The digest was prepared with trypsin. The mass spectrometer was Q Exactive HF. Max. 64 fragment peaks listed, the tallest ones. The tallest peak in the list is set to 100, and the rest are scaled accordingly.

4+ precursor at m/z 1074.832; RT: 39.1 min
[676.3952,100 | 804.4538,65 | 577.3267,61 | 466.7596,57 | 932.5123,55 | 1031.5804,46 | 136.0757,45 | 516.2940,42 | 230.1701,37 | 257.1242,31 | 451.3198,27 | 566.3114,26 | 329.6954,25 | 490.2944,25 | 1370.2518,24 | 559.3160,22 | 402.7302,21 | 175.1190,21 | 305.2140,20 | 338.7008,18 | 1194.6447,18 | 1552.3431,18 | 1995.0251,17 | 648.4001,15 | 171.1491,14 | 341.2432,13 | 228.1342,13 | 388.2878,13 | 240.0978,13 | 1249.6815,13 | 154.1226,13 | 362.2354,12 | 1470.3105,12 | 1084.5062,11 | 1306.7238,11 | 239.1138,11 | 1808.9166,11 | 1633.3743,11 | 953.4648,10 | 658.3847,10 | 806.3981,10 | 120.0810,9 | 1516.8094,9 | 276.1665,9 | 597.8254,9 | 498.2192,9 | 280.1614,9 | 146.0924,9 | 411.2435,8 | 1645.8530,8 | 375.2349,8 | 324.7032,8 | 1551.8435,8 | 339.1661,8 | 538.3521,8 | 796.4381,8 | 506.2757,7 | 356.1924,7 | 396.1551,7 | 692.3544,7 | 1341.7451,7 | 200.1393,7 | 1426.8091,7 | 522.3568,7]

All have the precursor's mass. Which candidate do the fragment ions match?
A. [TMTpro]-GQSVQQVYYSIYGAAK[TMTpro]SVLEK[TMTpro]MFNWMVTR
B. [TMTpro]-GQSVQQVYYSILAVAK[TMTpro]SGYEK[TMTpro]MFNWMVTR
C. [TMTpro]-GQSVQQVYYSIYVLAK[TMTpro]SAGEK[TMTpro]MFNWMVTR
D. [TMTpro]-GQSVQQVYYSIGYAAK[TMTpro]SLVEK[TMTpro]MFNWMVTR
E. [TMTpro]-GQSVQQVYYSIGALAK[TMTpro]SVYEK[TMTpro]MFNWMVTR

Chosen: E ([TMTpro]-GQSVQQVYYSIGALAK[TMTpro]SVYEK[TMTpro]MFNWMVTR).

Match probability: 0.99
Fragment ions: immonium F at 120.0810 | immonium Y at 136.0757 | y1 at 175.1190 | internal-VQ-CO at 200.1393 | internal-VQ at 228.1342 | internal-QQ at 257.1242 | y2 at 276.1665 | tag ion at 305.2140 | internal-VQQ at 356.1924 | b1 at 362.2354 | y3 at 375.2349 | b2 at 490.2944 | y4 at 506.2757 | b3-H2O at 559.3160 | b3 at 577.3267 | a4 at 648.4001 | b4-H2O at 658.3847 | b4 at 676.3952 | y5 at 692.3544 | b5 at 804.4538 | y6 at 806.3981 | b6 at 932.5123 | y7 at 953.4648 | b7 at 1031.5804 | y8 at 1084.5062 | b8 at 1194.6447 | y15++ at 1249.6815 | y17++ at 1341.7451 | y18++ at 1370.2518 | y20++ at 1470.3105 | y9 at 1516.8094 | y21++ at 1551.8435 | y21++ isotope at 1552.3431 | y22++ at 1633.3743 | y10 at 1645.8530 | y11 at 1808.9166 | y13 at 1995.0251